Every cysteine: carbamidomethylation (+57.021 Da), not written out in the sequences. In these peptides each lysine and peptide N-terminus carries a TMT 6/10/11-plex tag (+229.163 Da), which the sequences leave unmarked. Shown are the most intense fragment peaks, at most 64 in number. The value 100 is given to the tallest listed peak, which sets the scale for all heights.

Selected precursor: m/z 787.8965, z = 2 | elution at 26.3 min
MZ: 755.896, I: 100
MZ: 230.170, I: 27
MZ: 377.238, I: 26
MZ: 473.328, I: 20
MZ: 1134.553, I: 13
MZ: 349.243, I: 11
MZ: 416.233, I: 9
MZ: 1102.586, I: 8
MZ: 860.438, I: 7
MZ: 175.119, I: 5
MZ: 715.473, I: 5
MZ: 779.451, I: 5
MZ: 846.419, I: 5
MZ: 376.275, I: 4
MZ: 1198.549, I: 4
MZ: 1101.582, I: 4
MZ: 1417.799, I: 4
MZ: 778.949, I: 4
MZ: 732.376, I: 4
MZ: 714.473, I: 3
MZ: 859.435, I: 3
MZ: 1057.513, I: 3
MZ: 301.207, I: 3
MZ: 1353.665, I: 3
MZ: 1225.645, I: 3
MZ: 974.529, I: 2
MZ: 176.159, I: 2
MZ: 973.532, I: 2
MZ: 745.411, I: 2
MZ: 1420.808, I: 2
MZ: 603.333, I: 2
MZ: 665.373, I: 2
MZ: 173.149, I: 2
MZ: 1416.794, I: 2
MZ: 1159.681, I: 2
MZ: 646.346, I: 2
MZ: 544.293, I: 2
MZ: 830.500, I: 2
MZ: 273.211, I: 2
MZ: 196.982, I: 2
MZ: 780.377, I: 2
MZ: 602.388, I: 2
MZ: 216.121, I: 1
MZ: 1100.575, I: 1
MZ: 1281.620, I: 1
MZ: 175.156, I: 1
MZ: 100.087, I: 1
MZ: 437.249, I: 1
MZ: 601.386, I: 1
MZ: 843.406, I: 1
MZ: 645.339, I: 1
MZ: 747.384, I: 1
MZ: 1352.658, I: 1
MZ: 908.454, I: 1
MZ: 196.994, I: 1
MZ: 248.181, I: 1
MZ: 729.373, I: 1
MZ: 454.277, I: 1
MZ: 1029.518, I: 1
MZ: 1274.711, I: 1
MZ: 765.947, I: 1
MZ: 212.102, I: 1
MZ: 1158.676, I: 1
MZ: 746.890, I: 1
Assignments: 175.119 y1, 729.373 y6, 843.406 y7, 1198.549 y10, 377.238 b1, 603.333 b3, 732.376 b4, 846.419 b5, 1057.513 b7, 454.277 y4-CH4SO, 665.373 y6-CH4SO, 908.454 y8-CH4SO, 1134.553 y10-CH4SO, 349.243 a1, 1029.518 a7, 755.896 precursor-CH4SO++, 230.170 cleaved tag
Peptide: FPEENPNPVM(ox)R [near certain, 99%]
Monoisotopic mass: 1573.7762 Da
Cleavages seen: 6 of 10
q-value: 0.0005
Order not fixed by the main ion series: P2-E3, P6-N7, P8-M10

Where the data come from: The sample material stems from Oceanidesulfovibrio marinus. The digest was prepared with trypsin. Instrument used: Q Exactive Plus. Fragmentation used: HCD.